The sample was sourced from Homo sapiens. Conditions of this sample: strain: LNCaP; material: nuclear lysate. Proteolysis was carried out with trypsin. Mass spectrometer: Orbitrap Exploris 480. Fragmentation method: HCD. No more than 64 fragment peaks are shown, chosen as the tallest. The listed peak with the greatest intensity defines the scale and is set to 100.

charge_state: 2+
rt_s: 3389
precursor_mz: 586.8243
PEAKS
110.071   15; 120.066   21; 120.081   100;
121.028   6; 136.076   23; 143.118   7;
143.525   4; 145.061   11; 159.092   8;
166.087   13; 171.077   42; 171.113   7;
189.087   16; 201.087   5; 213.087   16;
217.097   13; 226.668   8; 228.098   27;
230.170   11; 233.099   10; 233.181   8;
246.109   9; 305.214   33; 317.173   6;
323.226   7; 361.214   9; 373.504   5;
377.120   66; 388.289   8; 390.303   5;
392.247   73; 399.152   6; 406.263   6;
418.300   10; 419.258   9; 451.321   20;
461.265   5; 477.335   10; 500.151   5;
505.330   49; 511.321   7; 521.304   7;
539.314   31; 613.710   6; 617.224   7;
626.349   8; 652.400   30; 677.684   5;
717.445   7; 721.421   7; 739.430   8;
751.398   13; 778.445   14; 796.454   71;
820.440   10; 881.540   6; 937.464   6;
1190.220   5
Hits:
1. [TMTpro]-SIFSGIGST: 0.99
PTMs: a TMTpro tag on the N-terminus; Protein match: Protein LYRIC (MTDH, Q86UE4); Location: 344-352; Observed mass: 1171.634 Da; Termini: one end was not made by the enzyme; Stretches of unproven order: I6-S8
Peaks accounted for:
m/z 120.07: y1
m/z 120.08: immonium F
m/z 143.12: internal-GI-CO
m/z 145.06: internal-SG
m/z 171.11: internal-GI
m/z 189.09: y2-H2O
m/z 246.11: y3-H2O
m/z 305.21: intact tag
m/z 392.25: b1
m/z 477.34: a2
m/z 505.33: b2
m/z 652.40: b3
m/z 721.42: b4-H2O
m/z 739.43: b4
m/z 778.45: b5-H2O
m/z 796.45: b5